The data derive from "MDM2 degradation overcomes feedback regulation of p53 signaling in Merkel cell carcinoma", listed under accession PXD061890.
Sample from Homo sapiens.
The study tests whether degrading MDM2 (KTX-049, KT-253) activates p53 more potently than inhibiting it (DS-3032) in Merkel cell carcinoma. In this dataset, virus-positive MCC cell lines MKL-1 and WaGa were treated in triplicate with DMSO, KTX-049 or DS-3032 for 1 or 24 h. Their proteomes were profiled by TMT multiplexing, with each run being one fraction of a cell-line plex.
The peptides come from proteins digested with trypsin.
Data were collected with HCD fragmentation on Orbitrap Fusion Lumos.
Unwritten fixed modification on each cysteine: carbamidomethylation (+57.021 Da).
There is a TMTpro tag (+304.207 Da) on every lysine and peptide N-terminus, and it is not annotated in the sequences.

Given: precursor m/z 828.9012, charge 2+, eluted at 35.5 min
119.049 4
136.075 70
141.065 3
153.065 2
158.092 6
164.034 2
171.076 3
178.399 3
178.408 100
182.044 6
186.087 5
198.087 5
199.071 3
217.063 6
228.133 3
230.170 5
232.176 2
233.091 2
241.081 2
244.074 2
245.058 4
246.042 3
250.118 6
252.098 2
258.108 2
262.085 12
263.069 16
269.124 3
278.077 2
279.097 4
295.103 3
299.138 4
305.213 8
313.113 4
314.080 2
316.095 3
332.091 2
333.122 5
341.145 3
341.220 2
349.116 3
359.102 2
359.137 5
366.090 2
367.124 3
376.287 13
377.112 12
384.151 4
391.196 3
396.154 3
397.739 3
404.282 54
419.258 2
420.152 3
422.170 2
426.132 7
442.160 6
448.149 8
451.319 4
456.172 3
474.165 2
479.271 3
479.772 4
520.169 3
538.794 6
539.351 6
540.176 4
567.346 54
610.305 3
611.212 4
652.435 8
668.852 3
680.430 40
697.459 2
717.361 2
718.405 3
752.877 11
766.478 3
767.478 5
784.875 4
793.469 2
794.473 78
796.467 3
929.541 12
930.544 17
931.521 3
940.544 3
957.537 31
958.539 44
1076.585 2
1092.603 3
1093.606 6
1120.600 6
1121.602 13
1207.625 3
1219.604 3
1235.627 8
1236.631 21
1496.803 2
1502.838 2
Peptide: VYINYYDM[+15.9949]NAA - firm
Error: +3.2 ppm | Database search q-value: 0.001 | Protein: Macrophage migration inhibitory factor (MIF, P14174) | Organism: Homo sapiens | Neutral mass: 1655.788 Da | Specificity: one end was not made by the enzyme
Fragment matches: Imm-Y = 136.075, internal NA-CO = 158.092, internal NA = 186.087, internal IN = 228.133, y3-NH3 = 258.108, internal M[+15.9949]N = 262.085, internal DM[+15.9949] = 263.069, internal YD = 279.097, intact tag = 305.213, internal M[+15.9949]NA = 333.122, a1 = 376.287, internal DM[+15.9949]N = 377.112, internal YIN = 391.196, b1 = 404.282, y4 = 422.170, internal YDM[+15.9949] = 426.132, internal YYD = 442.160, internal DM[+15.9949]NA = 448.149, y5-NH3 = 520.169, a2 = 539.351, internal YDM[+15.9949]N = 540.176, b2 = 567.346, a3 = 652.435, b3 = 680.430, a4 = 766.478, b4 = 794.473, a5 = 929.541, b5 = 957.537, a6 = 1092.603, b6 = 1120.600, a7 = 1207.625, b7 = 1235.627